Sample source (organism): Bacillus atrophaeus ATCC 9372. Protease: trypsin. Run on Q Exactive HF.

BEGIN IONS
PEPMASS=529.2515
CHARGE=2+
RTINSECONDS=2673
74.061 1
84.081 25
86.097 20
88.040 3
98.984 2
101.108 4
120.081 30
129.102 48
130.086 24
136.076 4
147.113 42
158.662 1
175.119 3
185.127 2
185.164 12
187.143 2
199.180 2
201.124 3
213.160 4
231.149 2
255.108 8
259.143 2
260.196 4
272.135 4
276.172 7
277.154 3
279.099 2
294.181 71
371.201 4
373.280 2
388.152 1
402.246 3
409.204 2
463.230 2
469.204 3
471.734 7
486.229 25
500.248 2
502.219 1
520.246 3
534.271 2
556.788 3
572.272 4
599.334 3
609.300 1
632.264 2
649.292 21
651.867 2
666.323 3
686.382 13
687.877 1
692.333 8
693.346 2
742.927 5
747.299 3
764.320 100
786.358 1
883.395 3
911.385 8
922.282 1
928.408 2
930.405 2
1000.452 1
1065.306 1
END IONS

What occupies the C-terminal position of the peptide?
Lysine, i.e. K.

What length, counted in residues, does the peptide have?
It has 8 residues.

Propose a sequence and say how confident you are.
DRVDYDFK
How sure: 99%
Other candidates: nothing close

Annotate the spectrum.
147.11 y1; 294.18 y2; 409.20 y3; 572.27 y4; 786.36 y6; 471.73 y7^2; 272.14 b2; 371.20 b3; 486.23 b4; 649.29 b5; 764.32 b6; 911.39 b7; 129.10 y1-18; 130.09 y1-17; 276.17 y2-18; 277.15 y2-17; 463.23 y7-17^2; 255.11 b2-17; 469.20 b4-17; 632.26 b5-17; 747.30 b6-17; 88.04 a1; 883.40 a7; 520.25 parent-18^2; 279.10 int DY; 84.08 imm K-17; 101.11 imm K; 120.08 imm F; 136.08 imm Y

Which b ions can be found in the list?
b2, b3, b4, b5, b6 and b7.

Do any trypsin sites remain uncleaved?
It contains 1, located after R2.